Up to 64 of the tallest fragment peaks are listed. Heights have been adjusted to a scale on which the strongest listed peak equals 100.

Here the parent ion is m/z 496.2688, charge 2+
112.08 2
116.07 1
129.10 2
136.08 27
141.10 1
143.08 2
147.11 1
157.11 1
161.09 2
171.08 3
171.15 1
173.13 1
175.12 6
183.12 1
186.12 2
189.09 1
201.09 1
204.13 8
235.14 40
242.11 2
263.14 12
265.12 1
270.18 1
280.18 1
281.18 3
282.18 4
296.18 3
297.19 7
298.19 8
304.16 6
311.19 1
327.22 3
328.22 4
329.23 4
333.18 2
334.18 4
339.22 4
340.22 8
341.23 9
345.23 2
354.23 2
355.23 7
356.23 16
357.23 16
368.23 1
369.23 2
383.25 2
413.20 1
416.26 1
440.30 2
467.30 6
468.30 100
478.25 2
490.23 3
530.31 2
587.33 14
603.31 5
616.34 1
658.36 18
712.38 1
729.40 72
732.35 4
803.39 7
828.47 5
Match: YVAAGNAAVR
Chance of being right: 0.99
Calculated mass: 990.5247 Da; Share of listed intensity explained: 43%; Cleavages seen: 8 of 9; Source protein: Phosphatidyl-myo-inositol mannosyltransferase (pimA, P9WMZ5); Location: 340-349; Species: Mycobacterium tuberculosis; Observed mass: 990.523 Da
Identified fragments: 175.12 y1, 345.23 y3, 416.26 y4, 530.31 y5, 587.33 y6, 658.36 y7, 729.40 y8, 828.47 y9, 263.14 b2, 334.18 b3, 157.11 y1-H2O, 235.14 a2, 143.08 int. AA, 136.08 imm. Y
Probable co-eluting peptide: STAELADER [z=2] - 189.09 b2, 304.16 y2, 490.23 y4, 603.31 y5, 732.35 y6, 803.39 y7

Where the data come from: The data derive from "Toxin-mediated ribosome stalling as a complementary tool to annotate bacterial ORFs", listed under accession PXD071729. This sample is of Mycobacterium tuberculosis H37Rv origin. Cleavage enzyme: trypsin. Data acquired on Orbitrap Eclipse.